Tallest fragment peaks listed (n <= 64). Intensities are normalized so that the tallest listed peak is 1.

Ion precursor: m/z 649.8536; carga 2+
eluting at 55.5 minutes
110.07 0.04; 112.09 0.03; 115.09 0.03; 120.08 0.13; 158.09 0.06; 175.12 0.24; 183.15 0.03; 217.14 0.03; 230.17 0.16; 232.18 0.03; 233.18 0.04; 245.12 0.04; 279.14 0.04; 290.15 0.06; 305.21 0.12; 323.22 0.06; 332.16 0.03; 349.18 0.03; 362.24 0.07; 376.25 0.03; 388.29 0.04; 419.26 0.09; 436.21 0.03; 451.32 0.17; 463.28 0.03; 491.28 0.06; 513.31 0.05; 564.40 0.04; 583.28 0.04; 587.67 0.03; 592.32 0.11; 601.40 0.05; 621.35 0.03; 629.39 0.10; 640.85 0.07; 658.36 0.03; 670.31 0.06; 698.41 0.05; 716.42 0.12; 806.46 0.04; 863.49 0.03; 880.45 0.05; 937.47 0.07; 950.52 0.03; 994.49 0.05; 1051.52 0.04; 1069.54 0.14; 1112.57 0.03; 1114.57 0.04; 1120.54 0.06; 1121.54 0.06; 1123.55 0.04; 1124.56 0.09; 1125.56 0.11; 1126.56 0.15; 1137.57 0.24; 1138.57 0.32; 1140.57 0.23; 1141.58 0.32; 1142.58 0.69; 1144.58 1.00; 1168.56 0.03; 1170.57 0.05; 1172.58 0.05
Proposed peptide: [+304.2071]-GGPISFSSSR, 0.99
Intensity explained: 24% | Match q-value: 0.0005 | Source protein: Myosin-10 (MYH10, P35580) | Position in protein: 1931-1940 | Observed mass: 1297.693 Da | Residues the ladder does not order: P3-I4
Peak assignments:
112.09 immonium R-NH3
120.08 immonium F
158.09 y1-NH3
175.12 y1
245.12 y2-NH3
305.21 intact tag
332.16 y3-NH3
349.18 y3
362.24 b1
419.26 b2
436.21 y4
583.28 y5
601.40 a4
629.39 b4
640.85 precursor-H2O^2
670.31 y6
698.41 b5-H2O
716.42 b5
863.49 b6
880.45 y8
937.47 y9
950.52 b7

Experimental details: organism=Homo sapiens. The peptides come from proteins digested with trypsin. The measurements used Orbitrap Exploris 480 as the mass spectrometer and HCD for fragmentation.